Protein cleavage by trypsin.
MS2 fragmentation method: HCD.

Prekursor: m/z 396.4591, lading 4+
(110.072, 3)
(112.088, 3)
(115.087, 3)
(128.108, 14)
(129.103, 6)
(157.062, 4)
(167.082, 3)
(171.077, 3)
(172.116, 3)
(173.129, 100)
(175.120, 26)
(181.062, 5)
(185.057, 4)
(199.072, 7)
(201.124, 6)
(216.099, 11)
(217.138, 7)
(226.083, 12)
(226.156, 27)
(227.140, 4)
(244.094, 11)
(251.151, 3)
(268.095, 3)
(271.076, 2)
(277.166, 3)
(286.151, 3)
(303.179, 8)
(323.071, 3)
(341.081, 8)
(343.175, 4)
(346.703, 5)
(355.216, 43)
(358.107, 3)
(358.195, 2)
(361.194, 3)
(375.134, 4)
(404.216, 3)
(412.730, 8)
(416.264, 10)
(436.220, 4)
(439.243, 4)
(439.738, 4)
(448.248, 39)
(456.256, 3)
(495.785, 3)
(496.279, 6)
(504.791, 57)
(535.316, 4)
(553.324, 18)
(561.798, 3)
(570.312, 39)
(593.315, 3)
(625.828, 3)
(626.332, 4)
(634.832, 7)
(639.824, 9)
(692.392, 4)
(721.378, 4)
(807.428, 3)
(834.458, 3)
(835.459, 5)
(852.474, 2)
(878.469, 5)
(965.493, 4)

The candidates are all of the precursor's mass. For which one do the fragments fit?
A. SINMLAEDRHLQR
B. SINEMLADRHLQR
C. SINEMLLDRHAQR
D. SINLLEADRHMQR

B, i.e. SINEMLADRHLQR. Matches (b and y ions) = 9 for A, 12 for B, 7 for C and 4 for D.

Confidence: secure
Fragment annotation:
175.120 → y1
303.179 → y2
416.264 → y3
553.324 → y4
277.166 → y4²⁺
355.216 → y5²⁺
412.730 → y6²⁺
448.248 → y7²⁺
504.791 → y8²⁺
570.312 → y9²⁺
634.832 → y10²⁺
201.124 → b2
286.151 → y2-NH3
535.316 → y4-H2O
692.392 → y5-NH3
346.703 → y5-NH3²⁺
807.428 → y6-NH3
404.216 → y6-NH3²⁺
878.469 → y7-NH3
439.243 → y7-H2O²⁺
439.738 → y7-NH3²⁺
495.785 → y8-H2O²⁺
496.279 → y8-NH3²⁺
561.798 → y9-NH3²⁺
625.828 → y10-H2O²⁺
173.129 → a2
216.099 → int(NE-CO)
226.083 → int(NE-H2O)
244.094 → int(NE)
251.151 → int(HL)
343.175 → int(ADR)
375.134 → int(NEM)
456.256 → int(LADR)
110.072 → immonium H
112.088 → immonium R-NH3
626.332 → y10-H2O²⁺+i